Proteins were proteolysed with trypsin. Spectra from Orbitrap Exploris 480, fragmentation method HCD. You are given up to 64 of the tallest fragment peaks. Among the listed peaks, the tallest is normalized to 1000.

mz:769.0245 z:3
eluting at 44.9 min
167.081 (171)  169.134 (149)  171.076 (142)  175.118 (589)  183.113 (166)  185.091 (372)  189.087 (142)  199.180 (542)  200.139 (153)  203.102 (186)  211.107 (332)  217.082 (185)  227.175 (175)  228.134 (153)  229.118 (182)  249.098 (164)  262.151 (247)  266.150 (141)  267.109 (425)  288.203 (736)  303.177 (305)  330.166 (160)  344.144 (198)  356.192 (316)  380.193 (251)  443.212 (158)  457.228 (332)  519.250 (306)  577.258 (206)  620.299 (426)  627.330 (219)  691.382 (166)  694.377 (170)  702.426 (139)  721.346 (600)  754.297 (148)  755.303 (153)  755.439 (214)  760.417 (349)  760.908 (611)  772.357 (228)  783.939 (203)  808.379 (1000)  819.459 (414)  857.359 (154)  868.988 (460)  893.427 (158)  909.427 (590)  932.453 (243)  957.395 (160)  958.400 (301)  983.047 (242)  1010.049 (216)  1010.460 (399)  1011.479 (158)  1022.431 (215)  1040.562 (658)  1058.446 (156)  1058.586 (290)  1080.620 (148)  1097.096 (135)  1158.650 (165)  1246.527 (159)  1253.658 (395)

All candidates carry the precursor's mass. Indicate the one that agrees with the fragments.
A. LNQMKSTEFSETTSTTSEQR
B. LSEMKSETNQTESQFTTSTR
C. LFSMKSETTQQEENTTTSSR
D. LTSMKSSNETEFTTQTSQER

Result: A, LNQMKSTEFSETTSTTSEQR. The b and y ions that match come to 10 for A, 2 for B, 2 for C and 3 for D.

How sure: secure
Peak identities: 808.379 (y7), 721.346 (y6), 909.427 (y8), 175.118 (y1), 620.299 (y5), 211.107 (b2-NH3), 356.192 (b3), 519.250 (y4), 303.177 (y2), 932.453 (b8), 228.134 (b2), 200.139 (a2)